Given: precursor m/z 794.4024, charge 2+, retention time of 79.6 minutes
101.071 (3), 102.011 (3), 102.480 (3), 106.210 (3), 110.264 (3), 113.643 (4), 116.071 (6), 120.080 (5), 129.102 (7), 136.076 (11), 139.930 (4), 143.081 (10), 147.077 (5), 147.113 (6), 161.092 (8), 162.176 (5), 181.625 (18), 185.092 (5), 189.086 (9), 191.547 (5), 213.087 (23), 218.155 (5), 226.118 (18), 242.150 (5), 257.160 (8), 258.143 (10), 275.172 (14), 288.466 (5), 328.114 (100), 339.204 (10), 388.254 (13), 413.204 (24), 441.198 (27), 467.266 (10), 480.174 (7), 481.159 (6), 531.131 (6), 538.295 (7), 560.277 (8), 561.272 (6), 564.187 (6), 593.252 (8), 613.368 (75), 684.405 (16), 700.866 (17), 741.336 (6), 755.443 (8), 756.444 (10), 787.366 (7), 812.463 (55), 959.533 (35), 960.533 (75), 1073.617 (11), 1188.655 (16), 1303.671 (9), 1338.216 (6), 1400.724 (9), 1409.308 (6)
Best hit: STPDDLFGAAPQIQK - confident
Explained intensity: 50% | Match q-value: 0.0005 | Neutral mass: 1586.790 Da | Residues whose order the peaks leave open: S1-T2, P3-L6, P11-Q12
Peak assignments: 101.071: immonium Q | 120.080: immonium F | 129.102: y1-H2O+ | 147.113: y1+ | 161.092: a2+ | 189.086: b2+ | 257.160: y2-H2O+ | 258.143: a3+ | 275.172: y2+ | 328.114: PDD internal | 339.204: PQI internal | 388.254: y3+ | 441.198: PDDL internal | 613.368: y5+ | 684.405: y6+ | 755.443: y7+ | 812.463: y8+ | 959.533: y9+

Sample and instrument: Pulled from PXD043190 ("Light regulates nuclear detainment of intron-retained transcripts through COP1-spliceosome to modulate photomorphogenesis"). Organism(s): Arabidopsis thaliana. Sample conditions: genotype: DCS2 overexpression (YFP tag); treatment: immunoprecipitation bait DCS2 (YFP tag). Digested with trypsin. Mass spectrometer: Orbitrap Fusion. Fragmentation method: HCD.